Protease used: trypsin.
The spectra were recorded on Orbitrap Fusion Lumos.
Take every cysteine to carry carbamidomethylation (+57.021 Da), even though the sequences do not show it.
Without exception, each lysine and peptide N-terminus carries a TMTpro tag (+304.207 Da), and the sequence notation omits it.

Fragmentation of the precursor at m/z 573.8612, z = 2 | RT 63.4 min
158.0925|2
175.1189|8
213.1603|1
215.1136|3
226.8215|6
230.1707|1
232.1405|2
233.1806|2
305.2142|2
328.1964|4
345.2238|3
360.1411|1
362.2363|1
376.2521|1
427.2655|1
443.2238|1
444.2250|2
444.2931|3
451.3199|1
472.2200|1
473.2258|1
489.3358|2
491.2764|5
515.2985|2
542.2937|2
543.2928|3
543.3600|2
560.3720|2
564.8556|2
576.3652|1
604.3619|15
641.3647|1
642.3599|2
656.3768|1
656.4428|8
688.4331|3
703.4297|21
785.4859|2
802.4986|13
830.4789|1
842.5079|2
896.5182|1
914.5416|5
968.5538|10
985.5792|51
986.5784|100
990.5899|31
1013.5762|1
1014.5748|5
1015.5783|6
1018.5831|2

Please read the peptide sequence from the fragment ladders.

The precursor appears at m/z 573.8612 with charge 2+; its neutral mass is 1145.708 Da.

y series, read from the C-terminus, beginning at water plus a proton (19.018):
y1 175.1189: +156.1011 = R
y2 232.1405: +57.0216 = G
y3 345.2238: +113.0833 = L/I
y4 444.2931: +99.0693 = V
y5 543.3600: +99.0669 = V
y6 656.4428: +113.0828 = L/I
y7 785.4859: +129.0431 = E
Last y ion to whole peptide (MH+): 361.23 = G with the terminal +304.21

b series, read from the N-terminus, beginning at a proton (1.007):
b1 362.2363: +361.2290 = G with the terminal +304.21
b2 491.2764: +129.0401 = E
b3 604.3619: +113.0855 = L/I
b4 703.4297: +99.0678 = V
b5 802.4986: +99.0689 = V
Gap between the last b ion and the whole peptide (MH+, less water): 326.21 = residues left unassigned

GELVVLGR matches; calculated mass 1145.709 Da. Telling L from I takes more than these masses.

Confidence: 0.99
Fragment ions: b4 at 703.4297; b3 at 604.3619; b5 at 802.4986; y1 at 175.1189; y6 at 656.4428; b2 at 491.2764; y3-NH3 at 328.1964; y2-NH3 at 215.1136; y3 at 345.2238; y4 at 444.2931; y1-NH3 at 158.0925; y5 at 543.3600; tag ion at 305.2142; prec-H2O 2+ at 564.8556; y2 at 232.1405; y7 at 785.4859; a3 at 576.3652; b1 at 362.2363; y4-NH3 at 427.2655